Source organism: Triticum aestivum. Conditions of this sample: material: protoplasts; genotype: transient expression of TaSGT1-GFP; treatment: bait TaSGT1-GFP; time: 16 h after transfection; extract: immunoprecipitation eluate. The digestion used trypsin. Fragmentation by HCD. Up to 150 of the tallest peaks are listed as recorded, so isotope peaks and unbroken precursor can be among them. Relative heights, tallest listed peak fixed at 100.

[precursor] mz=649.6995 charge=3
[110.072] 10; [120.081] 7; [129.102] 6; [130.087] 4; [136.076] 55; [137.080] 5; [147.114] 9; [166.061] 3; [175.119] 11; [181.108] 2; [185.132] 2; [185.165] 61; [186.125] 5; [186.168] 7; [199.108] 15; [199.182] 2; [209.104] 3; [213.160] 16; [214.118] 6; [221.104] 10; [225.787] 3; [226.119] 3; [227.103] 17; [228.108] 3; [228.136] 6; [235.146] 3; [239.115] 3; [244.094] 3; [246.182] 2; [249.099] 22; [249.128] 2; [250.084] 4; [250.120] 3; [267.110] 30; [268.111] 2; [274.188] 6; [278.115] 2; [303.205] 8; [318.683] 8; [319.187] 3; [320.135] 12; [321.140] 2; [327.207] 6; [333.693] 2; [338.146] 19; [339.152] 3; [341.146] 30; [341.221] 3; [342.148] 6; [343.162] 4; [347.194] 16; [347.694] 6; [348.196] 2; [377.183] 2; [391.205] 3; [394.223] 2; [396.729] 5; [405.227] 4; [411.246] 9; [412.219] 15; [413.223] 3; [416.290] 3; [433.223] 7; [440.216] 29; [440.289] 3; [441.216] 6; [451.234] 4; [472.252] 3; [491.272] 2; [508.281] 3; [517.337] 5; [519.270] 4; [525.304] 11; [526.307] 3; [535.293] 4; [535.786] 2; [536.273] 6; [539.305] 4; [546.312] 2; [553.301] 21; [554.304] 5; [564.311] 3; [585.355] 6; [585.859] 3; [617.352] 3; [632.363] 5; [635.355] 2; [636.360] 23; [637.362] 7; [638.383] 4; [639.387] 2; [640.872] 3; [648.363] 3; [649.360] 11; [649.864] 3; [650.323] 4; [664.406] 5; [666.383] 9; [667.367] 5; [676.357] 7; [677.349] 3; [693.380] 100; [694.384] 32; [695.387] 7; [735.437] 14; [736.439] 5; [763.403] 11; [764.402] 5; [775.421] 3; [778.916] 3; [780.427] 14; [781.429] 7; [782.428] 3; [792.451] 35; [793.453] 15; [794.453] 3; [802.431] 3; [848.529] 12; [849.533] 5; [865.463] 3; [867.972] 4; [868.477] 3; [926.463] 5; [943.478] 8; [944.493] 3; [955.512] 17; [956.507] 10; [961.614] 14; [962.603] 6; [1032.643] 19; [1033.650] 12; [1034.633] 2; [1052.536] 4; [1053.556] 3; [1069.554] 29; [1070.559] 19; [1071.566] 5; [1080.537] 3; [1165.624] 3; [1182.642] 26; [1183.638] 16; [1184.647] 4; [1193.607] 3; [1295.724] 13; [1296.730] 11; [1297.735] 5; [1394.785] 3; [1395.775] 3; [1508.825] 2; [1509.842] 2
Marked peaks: y1 (175.119); y2 (274.188); y3 (411.246); y4 (539.305); y5 (636.360); y5++ (318.683); y6 (693.380); y6++ (347.194); y7 (792.451); y7++ (396.729); y8 (955.512); y9 (1069.554); y10 (1182.642); y11 (1295.724); y12 (1394.785); y13 (1508.825); y15++ (867.972); b2 (213.160); b5 (553.301); y3-NH3 (394.223); y6-NH3 (676.357); y7-NH3 (775.421); y9-NH3 (1052.536); y10-NH3 (1165.624); b5-H2O (535.293); b5-NH3 (536.273); a2 (185.165); a5 (525.304); int(NV-CO) (186.125); int(PE-CO) (199.108); int(NV) (214.118); int(PQ) (226.119); int(PE) (227.103); int(LN) (228.136); int(EN) (244.094); int(NY-CO) (250.120); int(NY) (278.115); int(PEN) (341.146); int(LLN) (341.221); int(ENV) (343.162); int(NYV) (377.183); int(VPEN) (440.216); int(NVLL) (440.289); int(PENVLL) (666.383); imm(H) (110.072); imm(Y) (136.076); imm(Y) M+1 (137.080); a2 M+1 (186.168); int(PE) M+1 (228.108); y5++ M+1 (319.187); int(PEN) M+1 (342.148); y6++ M+1 (347.694); y6++ M+2 (348.196); int(VPEN) M+1 (441.216); a5 M+1 (526.307); b5 M+1 (554.304); y5 M+1 (637.362); y6 M+1 (694.384); y6 M+2 (695.387); y7 M+1 (793.453); y7 M+2 (794.453); y15++ M+1 (868.477); y8 M+1 (956.507); y9 M+1 (1070.559); y9 M+2 (1071.566); y10 M+1 (1183.638); y10 M+2 (1184.647); y11 M+1 (1296.730); y11 M+2 (1297.735)
Candidate sequences:
* IVPENVLLNYVGPQHVR - confident
Modified residues: none | Elemental formula: C89H143N25O24 | Calculated monoisotopic mass: 1946.0738 Da | Error: +1.5 ppm | Backbone bonds with an ion: 14 of 16 | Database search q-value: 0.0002 | Measured neutral mass: 1946.077 Da | Order not fixed by the main ion series: I1-V2, P3-E4
Probably mixed in: EHALLAFTLGVK/2 at m/z 649.88, with y1 (147.114); y2 (246.182); b2 (267.110); y3 (303.205); b3 (338.146); y4 (416.290); b4 (451.234); y5 (517.337); b5 (564.311); b6 (635.355); y6 (664.406); y7 (735.437); y8 (848.529); y9 (961.614); y10 (1032.643)